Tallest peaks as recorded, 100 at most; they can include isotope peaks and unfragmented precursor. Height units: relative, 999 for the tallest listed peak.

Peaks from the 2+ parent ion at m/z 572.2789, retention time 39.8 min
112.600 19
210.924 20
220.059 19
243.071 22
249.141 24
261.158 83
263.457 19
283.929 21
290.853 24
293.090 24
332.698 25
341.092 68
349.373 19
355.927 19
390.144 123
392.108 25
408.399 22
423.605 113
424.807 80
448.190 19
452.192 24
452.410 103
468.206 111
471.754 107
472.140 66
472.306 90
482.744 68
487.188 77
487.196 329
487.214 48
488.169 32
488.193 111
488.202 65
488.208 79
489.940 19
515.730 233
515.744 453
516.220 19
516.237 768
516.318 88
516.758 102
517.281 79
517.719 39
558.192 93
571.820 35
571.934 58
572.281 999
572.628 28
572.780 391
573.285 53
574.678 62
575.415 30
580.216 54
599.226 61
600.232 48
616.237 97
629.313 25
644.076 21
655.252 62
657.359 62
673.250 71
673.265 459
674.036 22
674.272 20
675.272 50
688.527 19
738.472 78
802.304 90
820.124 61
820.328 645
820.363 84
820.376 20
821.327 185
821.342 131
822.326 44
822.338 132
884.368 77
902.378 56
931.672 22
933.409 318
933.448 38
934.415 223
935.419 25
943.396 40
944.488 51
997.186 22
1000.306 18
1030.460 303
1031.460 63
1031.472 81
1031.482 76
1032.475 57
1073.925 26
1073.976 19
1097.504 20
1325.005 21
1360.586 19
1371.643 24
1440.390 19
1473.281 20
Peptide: IPLFGEPY(+79.97)K (99%)
Mods: phosphorylation on Y8
Molecular formula: C53H79N10O16P
Calculated mass: 1142.5413 Da
Bonds covered: 7 of 8
Protein match: AF4/FMR2 family member 1 (AFF1, P51825)
Protein positions: 38-46
Measured neutral mass: 1142.543 Da
Stretches of unproven order: Y8-K9
Fragment ions:
* 572.281 = prec++
* 820.328 = y6
* 673.265 = y5
* 572.780 = prec++ M+1
* 487.196 = y3
* 933.409 = y7
* 1030.460 = y8
* 515.730 = y8++
* 934.415 = y7 M+1
* 821.327 = y6 M+1
* 390.144 = y2
* 616.237 = y4
* 802.304 = y6-H2O
* 1031.472 = y8 M+1
* 1031.460 = y8 M+1
* 655.252 = y5-H2O
* 657.359 = b6
* 1032.475 = y8 M+2
* 573.285 = prec++ M+2
* 822.326 = y6 M+2
* 935.419 = y7 M+2
* 674.272 = y5 M+1

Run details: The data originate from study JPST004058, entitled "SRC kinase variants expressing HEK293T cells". Biological source: Homo sapiens. Sample details: strain: HEK293T; material: cell lysate; extract: TiO2 phosphopeptide enrichment. The proteins had been digested by trypsin.